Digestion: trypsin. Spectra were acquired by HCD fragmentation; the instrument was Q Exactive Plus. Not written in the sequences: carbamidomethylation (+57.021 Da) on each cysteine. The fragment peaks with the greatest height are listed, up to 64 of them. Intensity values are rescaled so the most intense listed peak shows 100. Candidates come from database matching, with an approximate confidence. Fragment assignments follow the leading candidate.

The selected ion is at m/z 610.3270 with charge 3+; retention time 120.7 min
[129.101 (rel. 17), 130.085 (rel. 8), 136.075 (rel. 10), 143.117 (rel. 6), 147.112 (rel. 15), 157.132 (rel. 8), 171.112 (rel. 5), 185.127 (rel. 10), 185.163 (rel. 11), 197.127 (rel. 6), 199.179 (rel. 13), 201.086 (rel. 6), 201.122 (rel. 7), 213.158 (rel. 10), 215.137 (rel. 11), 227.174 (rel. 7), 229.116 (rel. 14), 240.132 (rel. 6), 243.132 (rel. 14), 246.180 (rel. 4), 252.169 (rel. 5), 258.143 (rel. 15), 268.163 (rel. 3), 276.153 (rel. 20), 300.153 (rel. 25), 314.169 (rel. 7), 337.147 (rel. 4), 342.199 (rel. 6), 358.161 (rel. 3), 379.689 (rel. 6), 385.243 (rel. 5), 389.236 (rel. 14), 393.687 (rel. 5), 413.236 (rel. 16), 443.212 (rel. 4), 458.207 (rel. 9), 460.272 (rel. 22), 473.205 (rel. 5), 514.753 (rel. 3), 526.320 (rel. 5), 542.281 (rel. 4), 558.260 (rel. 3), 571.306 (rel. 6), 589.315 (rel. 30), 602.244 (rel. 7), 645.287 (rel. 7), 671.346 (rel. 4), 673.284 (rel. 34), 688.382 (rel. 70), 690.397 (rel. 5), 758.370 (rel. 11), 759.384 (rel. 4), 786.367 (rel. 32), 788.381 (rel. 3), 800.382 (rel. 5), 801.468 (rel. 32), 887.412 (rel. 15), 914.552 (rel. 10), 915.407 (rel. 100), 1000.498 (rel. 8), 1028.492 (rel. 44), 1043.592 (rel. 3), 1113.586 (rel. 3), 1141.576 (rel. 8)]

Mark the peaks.
- 129.101: y1-H2O
- 130.085: y1-NH3
- 147.112: y1
- 157.132: int. AL-CO
- 185.127: int. AL
- 185.163: int. IV-CO
- 199.179: int. LI-CO
- 201.086: int. EA
- 201.122: int. VE-CO
- 213.158: int. IV
- 215.137: int. LE-CO
- 227.174: int. LI
- 229.116: int. VE
- 243.132: int. LE
- 258.143: y2-H2O
- 276.153: y2
- 300.153: int. VEA
- 314.169: int. EAL
- 337.147: b6²⁺
- 342.199: int. IVE
- 389.236: y3
- 393.687: b7²⁺
- 413.236: int. IVEA
- 443.212: int. EALE
- 458.207: b8²⁺
- 460.272: y4
- 473.205: b4
- 514.753: b9²⁺
- 571.306: y5-H2O
- 589.315: y5
- 602.244: b5
- 645.287: a6
- 673.284: b6
- 688.382: y6
- 758.370: a7
- 786.367: b7
- 801.468: y7
- 887.412: a8
- 914.552: y8
- 915.407: b8
- 1000.498: a9
- 1028.492: b9
- 1043.592: y9
- 1113.586: a10
- 1141.576: b10

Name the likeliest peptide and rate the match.
DSNREALELIVEAIEK
Confidence: 99%

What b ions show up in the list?
b4, b5, b6, b7, b8, b9 and b10.

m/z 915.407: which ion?
The peak at m/z 915.407 is b8: the first 8 residues (DSNREALE), charge 1+.

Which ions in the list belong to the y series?
y1, y2, y3, y4, y5, y6, y7, y8 and y9.